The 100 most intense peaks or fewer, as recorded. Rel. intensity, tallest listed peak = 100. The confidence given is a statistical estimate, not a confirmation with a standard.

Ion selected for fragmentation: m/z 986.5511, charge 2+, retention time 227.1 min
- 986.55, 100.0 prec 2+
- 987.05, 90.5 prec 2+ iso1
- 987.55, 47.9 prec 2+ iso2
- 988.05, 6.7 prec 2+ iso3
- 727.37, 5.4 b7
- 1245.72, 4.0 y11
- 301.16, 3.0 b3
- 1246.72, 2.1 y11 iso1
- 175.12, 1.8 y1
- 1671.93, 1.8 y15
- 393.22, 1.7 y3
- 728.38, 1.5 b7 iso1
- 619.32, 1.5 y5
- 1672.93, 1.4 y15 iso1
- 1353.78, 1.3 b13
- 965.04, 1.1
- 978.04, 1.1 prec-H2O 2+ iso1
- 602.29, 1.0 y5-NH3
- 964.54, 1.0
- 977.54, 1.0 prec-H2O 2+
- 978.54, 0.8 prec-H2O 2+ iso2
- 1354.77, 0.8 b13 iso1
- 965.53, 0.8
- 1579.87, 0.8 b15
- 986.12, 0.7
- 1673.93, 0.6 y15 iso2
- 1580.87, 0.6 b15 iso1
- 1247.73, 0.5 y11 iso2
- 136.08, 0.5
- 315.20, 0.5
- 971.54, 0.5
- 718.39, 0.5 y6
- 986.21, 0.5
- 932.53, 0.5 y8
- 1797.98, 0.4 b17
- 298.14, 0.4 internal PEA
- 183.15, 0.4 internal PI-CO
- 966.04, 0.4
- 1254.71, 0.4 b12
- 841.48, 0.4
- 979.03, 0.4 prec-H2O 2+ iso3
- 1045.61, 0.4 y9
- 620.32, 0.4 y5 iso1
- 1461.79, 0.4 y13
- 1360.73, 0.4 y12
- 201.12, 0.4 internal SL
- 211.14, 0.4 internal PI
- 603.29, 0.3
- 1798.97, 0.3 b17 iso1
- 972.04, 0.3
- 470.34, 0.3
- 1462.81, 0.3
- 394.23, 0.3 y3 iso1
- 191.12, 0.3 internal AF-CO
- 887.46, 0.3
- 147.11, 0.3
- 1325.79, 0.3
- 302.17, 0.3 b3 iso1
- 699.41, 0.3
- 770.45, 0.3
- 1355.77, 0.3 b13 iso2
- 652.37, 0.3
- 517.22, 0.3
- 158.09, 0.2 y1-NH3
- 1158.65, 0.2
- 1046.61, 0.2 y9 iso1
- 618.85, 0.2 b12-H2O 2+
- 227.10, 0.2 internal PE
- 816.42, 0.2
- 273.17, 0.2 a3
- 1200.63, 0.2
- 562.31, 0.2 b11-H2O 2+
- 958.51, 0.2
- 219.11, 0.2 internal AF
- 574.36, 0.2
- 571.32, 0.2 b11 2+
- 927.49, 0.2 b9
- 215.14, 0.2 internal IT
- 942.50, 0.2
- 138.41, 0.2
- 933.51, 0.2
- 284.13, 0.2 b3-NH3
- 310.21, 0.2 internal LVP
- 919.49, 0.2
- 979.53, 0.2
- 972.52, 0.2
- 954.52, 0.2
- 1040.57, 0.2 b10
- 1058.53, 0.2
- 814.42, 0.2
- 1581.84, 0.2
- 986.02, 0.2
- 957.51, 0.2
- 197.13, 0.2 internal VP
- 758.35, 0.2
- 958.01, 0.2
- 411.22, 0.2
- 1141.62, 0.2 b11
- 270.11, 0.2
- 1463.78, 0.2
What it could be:
1. SGRPITDSLLTLVPEAFR: 99%
Bonds covered: 11 of 17 | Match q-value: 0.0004 | Precursor neutral mass: 1971.088 Da

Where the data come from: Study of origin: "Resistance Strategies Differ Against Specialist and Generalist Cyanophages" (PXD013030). Conditions of this sample: organism: Synechococcus; treatment: cyanophage infection. Proteins were cut into peptides with trypsin. Mass spectrometer Q Exactive, fragmentation HCD.